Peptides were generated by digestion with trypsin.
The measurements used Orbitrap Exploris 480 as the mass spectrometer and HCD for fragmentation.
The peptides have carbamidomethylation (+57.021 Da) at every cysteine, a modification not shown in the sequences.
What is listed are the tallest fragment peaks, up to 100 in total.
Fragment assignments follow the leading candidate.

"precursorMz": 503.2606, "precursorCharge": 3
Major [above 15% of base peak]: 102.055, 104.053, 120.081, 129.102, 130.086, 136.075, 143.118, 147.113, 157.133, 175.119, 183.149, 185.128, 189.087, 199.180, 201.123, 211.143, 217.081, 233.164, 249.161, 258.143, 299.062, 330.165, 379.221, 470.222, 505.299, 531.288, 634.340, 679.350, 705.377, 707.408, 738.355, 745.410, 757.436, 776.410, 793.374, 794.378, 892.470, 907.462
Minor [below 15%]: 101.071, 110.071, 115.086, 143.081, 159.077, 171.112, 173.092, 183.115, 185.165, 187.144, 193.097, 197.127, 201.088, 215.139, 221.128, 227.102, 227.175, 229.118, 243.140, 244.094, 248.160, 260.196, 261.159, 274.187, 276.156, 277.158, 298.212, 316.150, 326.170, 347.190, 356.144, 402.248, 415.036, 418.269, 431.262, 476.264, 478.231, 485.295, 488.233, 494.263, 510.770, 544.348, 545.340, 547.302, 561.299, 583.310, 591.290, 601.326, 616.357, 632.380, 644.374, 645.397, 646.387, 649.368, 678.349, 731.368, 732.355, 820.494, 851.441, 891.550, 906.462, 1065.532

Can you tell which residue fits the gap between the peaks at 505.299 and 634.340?
Difference 129.041, in line with glutamate (E) (residue mass 129.043).

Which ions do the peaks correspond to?
  147.113 y1+
  248.160 y2+
  418.269 y4+
  505.299 y5+
  634.340 y6+
  705.377 y7+
  776.410 y8+
  907.462 y9+
  1065.532 y11+
  217.081 b2+
  330.165 b3+
  601.326 b6+
  732.355 b7+
  129.102 y1-H2O+
  130.086 y1-NH3+
  201.123 y4-NH3++
  583.310 b6-H2O+
  189.087 a2+
  258.143 SGL internal
  102.055 imm E
  104.053 imm M

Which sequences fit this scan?
SELISAMAAESGLTK
Confidence: 99%
Competing matches: none found

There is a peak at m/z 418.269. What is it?
That peak, m/z 418.269, is y4+: the last 4 residues (GLTK), charge 1+.

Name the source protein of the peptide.
HU family DNA-binding protein (DW712_17070, A0A414L5B9, Bacteroides intestinalis), residues 4 to 18; it is shared, with other genes numbering 1.

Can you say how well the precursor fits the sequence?
The theoretical value, m/z 503.2606, yields a relative error of 0.0 ppm.

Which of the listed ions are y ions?
y1, y2, y4, y5, y6, y7, y8, y9 and y11.